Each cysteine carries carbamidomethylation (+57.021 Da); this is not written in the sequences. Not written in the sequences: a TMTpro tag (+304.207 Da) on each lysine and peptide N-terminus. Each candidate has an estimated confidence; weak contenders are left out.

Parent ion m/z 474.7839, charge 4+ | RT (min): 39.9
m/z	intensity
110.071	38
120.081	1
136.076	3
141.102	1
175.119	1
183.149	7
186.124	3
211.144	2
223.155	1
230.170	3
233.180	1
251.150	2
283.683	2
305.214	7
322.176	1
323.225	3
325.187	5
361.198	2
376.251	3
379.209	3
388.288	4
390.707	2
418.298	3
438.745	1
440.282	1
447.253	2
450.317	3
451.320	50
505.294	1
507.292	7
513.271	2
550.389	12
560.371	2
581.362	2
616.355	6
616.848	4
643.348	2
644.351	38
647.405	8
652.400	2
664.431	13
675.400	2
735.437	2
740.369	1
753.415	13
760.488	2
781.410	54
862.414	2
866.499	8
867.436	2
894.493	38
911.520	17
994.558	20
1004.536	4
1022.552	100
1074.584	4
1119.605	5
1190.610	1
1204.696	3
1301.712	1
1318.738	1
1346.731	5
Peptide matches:
- AMHHLQPLNVK (prob. 0.99)
Calculated monoisotopic mass: 1895.1061 Da | Precursor mass error: +0.2 ppm | Bond coverage: 10 of 10 | Observed mass: 1895.106 Da
Peak annotations:
110.071	38	imm. H
120.081	1	?
136.076	3	?
141.102	1	?
175.119	1	?
183.149	7	internal-PL-CO
186.124	3	?
211.144	2	internal-PL
223.155	1	internal-HL-CO
230.170	3	?
233.180	1	?
251.150	2	internal-HL
283.683	2	?
305.214	7	whole tag
322.176	1	?
323.225	3	?
325.187	5	internal-PLN
361.198	2	?
376.251	3	b1+
379.209	3	internal-HLQ
388.288	4	?
390.707	2	?
418.298	3	?
438.745	1	b5-H2O++
440.282	1	?
447.253	2	?
450.317	3	?
451.320	50	y1+
505.294	1	?
507.292	7	b2+
513.271	2	?
550.389	12	y2+
560.371	2	?
581.362	2	?
616.355	6	a3+
616.848	4	b8++
643.348	2	?
644.351	38	b3+
647.405	8	y3-NH3+
652.400	2	?
664.431	13	y3+
675.400	2	?
735.437	2	?
740.369	1	?
753.415	13	a4+
760.488	2	y4-NH3+
781.410	54	b4+
862.414	2	?
866.499	8	a5+
867.436	2	?
894.493	38	b5+
911.520	17	?
994.558	20	a6+
1004.536	4	b6-H2O+
1022.552	100	b6+
1074.584	4	?
1119.605	5	b7+
1190.610	1	?
1204.696	3	?
1301.712	1	?
1318.738	1	a9+
1346.731	5	b9+

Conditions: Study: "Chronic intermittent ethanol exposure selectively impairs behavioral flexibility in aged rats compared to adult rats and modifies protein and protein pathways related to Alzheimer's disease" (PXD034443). The sample was sourced from Rattus norvegicus. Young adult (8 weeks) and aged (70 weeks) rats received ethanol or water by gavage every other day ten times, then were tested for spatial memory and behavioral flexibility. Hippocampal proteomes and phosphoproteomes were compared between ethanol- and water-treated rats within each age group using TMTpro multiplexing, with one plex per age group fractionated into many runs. Experimental condition: material: hippocampus; time: young adult (8 weeks old at start); tmt mix: ethanol gavage and water gavage rats; fraction: 15. The protease here was trypsin. Instrument of acquisition: Q Exactive HF.